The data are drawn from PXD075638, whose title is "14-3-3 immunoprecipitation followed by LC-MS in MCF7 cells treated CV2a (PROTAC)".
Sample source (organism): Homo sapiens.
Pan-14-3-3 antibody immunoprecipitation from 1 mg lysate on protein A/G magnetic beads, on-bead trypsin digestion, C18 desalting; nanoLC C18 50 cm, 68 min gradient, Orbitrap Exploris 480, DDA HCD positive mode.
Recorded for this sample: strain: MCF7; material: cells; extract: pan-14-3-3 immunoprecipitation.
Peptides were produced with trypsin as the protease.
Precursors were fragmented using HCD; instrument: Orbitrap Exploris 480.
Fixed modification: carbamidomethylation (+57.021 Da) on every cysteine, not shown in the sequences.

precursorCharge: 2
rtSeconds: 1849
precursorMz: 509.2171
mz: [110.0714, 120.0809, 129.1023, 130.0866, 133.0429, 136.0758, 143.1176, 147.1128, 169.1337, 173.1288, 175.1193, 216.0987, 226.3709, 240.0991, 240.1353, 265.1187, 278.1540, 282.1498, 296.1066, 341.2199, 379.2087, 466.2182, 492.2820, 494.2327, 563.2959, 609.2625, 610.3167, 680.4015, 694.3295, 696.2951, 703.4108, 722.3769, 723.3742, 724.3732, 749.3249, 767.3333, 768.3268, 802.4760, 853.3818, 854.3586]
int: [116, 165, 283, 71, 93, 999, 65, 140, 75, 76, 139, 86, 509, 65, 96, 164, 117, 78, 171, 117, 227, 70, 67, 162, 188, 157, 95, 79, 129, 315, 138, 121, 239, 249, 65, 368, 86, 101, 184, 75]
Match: CYEVGMMK, probability 90%
Mods: only the fixed ones
Formula: C42H68N10O13S3
Mass error: +6.6 ppm
Matched intensity: 31%
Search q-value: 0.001
Source protein: Estrogen receptor (ESR1, P03372)
Precursor neutral mass: 1016.420 Da
Order not fixed by the main ion series: C1-Y2, E3-V4, G5-M6
Peak assignments: 136.0758 = immonium Y; 129.1023 = y1-H2O+; 296.1066 = a2+; 147.1128 = y1+; 694.3295 = y6+; 278.1540 = y2+; 133.0429 = a1+; 130.0866 = y1-NH3+; 466.2182 = y4+
Another precursor seems to contribute: EKEQLMASDDFGR/3 at m/z 509.24, with 175.1193 = y1+; 379.2087 = y3+; 494.2327 = y4+; 609.2625 = y5+; 696.2951 = y6+; 767.3333 = y7+